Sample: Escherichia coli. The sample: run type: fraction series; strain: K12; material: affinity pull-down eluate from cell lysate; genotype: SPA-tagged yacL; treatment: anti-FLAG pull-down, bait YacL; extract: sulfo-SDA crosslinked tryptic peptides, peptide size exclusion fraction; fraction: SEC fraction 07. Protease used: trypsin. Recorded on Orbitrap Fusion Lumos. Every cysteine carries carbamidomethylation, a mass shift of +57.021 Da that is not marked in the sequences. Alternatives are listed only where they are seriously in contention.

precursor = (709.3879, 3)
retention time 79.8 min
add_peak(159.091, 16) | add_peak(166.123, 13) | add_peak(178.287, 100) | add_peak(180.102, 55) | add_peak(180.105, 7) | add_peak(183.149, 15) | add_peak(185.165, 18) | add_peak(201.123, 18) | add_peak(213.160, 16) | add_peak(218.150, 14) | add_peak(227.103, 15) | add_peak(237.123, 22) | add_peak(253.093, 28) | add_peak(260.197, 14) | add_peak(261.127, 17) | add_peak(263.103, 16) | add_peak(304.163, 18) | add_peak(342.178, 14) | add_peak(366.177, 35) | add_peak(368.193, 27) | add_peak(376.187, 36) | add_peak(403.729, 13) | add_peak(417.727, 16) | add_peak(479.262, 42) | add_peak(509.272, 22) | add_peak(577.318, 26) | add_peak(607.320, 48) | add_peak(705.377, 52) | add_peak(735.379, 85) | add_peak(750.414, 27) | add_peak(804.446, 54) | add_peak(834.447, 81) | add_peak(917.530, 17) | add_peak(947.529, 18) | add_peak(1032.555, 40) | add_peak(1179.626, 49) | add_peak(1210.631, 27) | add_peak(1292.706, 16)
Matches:
1. DHLLQQVLFDLVQTDTIK (99%)
Modified residues: none | Theoretical neutral mass: 2125.1419 Da | Precursor mass error: -0.0 ppm | Share of listed intensity explained: 66% | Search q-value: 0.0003 | Taxon: Escherichia coli
What each peak is: 185.165 -> internal VL-CO, 213.160 -> internal VL, 253.093 -> b2, 260.197 -> y2, 263.103 -> internal FD, 304.163 -> b5++, 366.177 -> b3, 368.193 -> b6++, 376.187 -> internal LFD, 417.727 -> b7++, 479.262 -> b4, 577.318 -> y5, 607.320 -> b5, 705.377 -> y6, 735.379 -> b6, 804.446 -> y7, 834.447 -> b7, 917.530 -> y8, 947.529 -> b8, 1032.555 -> y9, 1179.626 -> y10, 1292.706 -> y11